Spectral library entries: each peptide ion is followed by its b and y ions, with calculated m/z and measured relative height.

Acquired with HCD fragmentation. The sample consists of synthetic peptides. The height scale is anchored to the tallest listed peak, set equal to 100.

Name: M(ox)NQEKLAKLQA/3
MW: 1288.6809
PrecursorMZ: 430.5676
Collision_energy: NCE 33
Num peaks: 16
218.114 27 y2
262.086 20 b2
322.211 4 y6²⁺
331.198 21 y3
386.258 10 y7²⁺
390.144 16 b3
450.779 3 y8²⁺
459.293 39 y4
514.809 6 y9²⁺
519.187 12 b4
530.330 100 y5
571.830 18 y10²⁺
643.414 35 y6
760.366 5 b6
771.509 8 y7
831.403 5 b7

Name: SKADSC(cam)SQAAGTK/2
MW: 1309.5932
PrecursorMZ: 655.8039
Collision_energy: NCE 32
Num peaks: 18
147.113 18 y1
216.134 50 b2
248.160 4 y2
287.171 22 b3
305.182 21 y3
376.219 23 y4
402.198 16 b4
447.256 15 y5
489.230 4 b5
575.315 4 y6
612.288 19 y12²⁺
662.347 17 y7
822.377 16 y8
909.409 39 y9
935.389 4 b9
1006.426 12 b10
1024.436 46 y10
1095.474 100 y11

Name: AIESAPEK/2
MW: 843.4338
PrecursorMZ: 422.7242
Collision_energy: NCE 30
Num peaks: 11
147.113 68 y1
185.128 33 b2
276.155 23 y2
314.171 2 b3
373.208 100 y3
387.206 4 y7²⁺
401.203 2 b4
444.245 15 y4
531.277 31 y5
660.320 99 y6
773.404 4 y7

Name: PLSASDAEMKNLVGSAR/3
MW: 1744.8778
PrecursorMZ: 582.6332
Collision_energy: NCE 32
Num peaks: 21
175.119 3 y1
211.144 22 b2
298.176 3 b3
369.213 2 b4
390.210 30 y4
422.754 4 y8²⁺
488.274 4 y9²⁺
489.278 24 y5
588.314 12 y11²⁺
602.362 20 y6
645.827 8 y12²⁺
689.343 21 y13²⁺
716.405 53 y7
724.862 17 y14²⁺
768.378 100 y15²⁺
771.352 4 b8
824.920 31 y16²⁺
844.500 14 y8
975.540 16 y9
1104.583 4 y10
1175.620 4 y11

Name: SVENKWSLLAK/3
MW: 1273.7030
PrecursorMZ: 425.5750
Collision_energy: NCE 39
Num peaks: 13
147.113 88 y1
187.108 36 b2
218.150 100 y2
316.150 2 b3
331.234 44 y3
423.266 4 y7²⁺
444.318 17 y4
480.287 2 y8²⁺
531.350 46 y5
717.429 35 y6
744.367 2 b6
845.524 6 y7
959.567 1 y8

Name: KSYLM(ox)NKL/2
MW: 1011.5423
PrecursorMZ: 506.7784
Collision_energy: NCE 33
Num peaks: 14
132.102 18 y1
216.134 32 b2
260.197 41 y2
374.240 45 y3
379.198 14 b3
441.231 5 b7²⁺
492.282 45 b4
521.275 55 y4
634.359 41 y5
639.317 18 b5
753.360 27 b6
797.423 50 y6
881.455 14 b7
884.455 100 y7

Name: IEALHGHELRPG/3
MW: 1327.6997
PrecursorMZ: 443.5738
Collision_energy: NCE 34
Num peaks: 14
173.092 32 y2
243.134 22 b2
329.193 10 y3
354.693 6 y6²⁺
383.204 14 y7²⁺
442.277 31 y4
451.733 100 y8²⁺
508.275 18 y9²⁺
543.794 35 y10²⁺
571.320 26 y5
608.315 29 y11²⁺
708.379 37 y6
765.400 92 y7
902.459 21 y8

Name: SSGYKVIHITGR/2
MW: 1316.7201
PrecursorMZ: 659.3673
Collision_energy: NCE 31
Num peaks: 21
175.071 9 b2
175.119 36 y1
232.093 17 b3
232.140 6 y2
333.188 28 y3
395.156 15 b4
446.272 25 y4
462.293 26 y8²⁺
523.251 7 b5
543.825 8 y9²⁺
572.335 18 y10²⁺
583.331 76 y5
615.851 9 y11²⁺
622.320 40 b6
696.415 100 y6
735.404 15 b7
795.484 96 y7
872.462 10 b8
923.578 39 y8
985.547 6 b9
1086.594 5 b10